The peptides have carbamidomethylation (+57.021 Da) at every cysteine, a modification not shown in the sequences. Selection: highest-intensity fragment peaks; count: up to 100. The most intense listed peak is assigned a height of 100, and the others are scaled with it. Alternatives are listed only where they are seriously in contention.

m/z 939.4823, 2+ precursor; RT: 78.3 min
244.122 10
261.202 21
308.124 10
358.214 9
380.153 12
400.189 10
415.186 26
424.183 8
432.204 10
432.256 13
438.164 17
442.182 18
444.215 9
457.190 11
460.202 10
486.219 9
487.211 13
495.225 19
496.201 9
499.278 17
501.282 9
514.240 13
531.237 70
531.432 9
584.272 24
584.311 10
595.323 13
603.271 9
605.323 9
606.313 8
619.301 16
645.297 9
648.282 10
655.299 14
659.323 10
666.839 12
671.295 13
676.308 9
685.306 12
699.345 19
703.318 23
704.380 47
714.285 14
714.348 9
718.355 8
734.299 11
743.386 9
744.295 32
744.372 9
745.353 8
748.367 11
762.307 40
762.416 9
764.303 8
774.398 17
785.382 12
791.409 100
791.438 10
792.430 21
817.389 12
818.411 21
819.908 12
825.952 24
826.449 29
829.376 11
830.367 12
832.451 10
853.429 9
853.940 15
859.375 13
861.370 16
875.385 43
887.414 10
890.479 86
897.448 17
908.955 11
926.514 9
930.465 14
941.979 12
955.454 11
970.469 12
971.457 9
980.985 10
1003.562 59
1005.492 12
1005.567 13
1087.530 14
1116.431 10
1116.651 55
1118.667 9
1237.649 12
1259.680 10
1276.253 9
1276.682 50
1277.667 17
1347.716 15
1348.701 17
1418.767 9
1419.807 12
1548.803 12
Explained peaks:
605.323,y5
704.380,y6 +V
791.409,y7 +S
890.479,y8 +V
1003.562,y9 +I
1116.651,y10 +L
1276.682,y11 +C
1347.716,y12 +A
1418.767,y13 +A
774.398,y14²⁺ +E
853.429,y16²⁺ +AS
460.202,b5
531.237,b6 +A
762.307,b8 +AC
875.385,b9 +L
1087.530,b11 +IV
584.272,b7-H2O
744.295,b8-H2O
970.469,b10-H2O
432.204,a5
930.465,precursor-H2O²⁺
Best hit: TAASEAACLIVSVDETIK
Est. probability: 0.99
Modifications: only the fixed ones; Molecular formula: C79H136N20O30S; Monoisotopic mass: 1876.9452 Da; Matched intensity: 42%; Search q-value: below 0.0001; Species: Homo sapiens; Residues whose order the peaks leave open: T1-A2, A3-S4, D14-K18

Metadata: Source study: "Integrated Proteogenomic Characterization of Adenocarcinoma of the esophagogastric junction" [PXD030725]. The sample comes from Homo sapiens. Experimental condition: material: esophagogastric junction tissue. The protein sample was treated with trypsin for digestion. The data come from autoflex.